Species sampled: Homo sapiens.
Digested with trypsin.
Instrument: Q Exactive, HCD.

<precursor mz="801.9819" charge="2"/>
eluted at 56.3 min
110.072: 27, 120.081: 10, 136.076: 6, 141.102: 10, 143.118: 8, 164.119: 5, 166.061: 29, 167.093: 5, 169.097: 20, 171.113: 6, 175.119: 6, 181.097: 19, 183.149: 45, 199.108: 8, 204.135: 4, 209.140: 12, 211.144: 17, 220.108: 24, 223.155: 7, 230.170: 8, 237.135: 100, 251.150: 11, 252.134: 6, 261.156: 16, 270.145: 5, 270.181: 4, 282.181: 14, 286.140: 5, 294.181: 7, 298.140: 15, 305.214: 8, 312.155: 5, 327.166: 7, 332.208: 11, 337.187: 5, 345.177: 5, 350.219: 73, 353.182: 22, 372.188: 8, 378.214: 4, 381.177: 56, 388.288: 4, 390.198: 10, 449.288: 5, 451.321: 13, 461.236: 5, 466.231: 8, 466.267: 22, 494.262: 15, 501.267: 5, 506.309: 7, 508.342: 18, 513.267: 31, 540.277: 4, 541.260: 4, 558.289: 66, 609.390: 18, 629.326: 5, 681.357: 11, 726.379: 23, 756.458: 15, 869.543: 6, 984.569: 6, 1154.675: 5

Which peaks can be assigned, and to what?
- 451.321: y1
- 508.342: y2
- 609.390: y3
- 756.458: y4
- 869.543: y5
- 984.569: y6
- 1154.675: y8
- 237.135: b2
- 350.219: b3
- 449.288: b4
- 506.309: b5
- 332.208: b3-H2O
- 209.140: a2
- 270.181: LVG internal
- 286.140: GID internal
- 110.072: immonium H
- 120.081: immonium F
- 305.214: tag ion

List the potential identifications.
- VHLVGIDIFTGK(tmtpro) [99%]

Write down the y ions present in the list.
y1, y2, y3, y4, y5, y6 and y8.